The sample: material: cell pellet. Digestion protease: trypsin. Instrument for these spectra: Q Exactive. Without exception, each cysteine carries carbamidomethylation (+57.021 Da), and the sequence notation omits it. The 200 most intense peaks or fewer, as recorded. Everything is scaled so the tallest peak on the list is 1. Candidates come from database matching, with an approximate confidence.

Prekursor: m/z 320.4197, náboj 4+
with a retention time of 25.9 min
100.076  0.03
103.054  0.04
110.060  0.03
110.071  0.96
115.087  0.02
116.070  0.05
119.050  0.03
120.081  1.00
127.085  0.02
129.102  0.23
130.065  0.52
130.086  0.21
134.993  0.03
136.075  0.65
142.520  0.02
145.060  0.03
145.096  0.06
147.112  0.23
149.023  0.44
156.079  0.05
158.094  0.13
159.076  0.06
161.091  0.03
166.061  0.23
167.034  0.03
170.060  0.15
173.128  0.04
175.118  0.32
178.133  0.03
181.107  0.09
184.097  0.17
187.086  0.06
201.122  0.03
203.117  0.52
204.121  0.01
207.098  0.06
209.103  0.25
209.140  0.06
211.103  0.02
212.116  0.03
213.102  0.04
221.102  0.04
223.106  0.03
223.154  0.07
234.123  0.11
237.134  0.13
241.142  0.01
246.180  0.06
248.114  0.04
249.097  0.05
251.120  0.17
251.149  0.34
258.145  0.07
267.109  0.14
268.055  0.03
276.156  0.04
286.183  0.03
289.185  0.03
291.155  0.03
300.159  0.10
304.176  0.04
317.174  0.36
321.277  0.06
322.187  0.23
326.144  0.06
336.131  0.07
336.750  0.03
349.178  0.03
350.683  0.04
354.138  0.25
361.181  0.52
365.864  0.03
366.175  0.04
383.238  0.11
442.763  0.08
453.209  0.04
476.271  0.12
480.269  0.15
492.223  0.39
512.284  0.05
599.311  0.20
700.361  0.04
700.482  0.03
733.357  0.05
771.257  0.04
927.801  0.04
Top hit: IHAWATSEHVK (0.99)
Calculated mass: 1277.6517 Da; Precursor mass error: -1.5 ppm; Intensity explained: 29%; Backbone bonds with an ion: 8 of 10; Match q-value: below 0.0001; Neutral mass: 1277.650 Da
Fragment matches: 110.071 imm H | 129.102 y1-H2O | 130.086 y1-NH3 | 147.112 y1 | 223.154 a2 | 234.123 y6^3 | 246.180 y2 | 251.149 b2 | 291.155 y5-H2O^2 | 300.159 y5^2 | 304.176 b3-H2O | 322.187 b3 | 336.131 int. SEH-H2O | 350.683 y6^2 | 354.138 int. SEH | 366.175 int. EHV | 383.238 y3 | 453.209 int. SEHV | 512.284 y4 | 599.311 y5 | 700.361 y6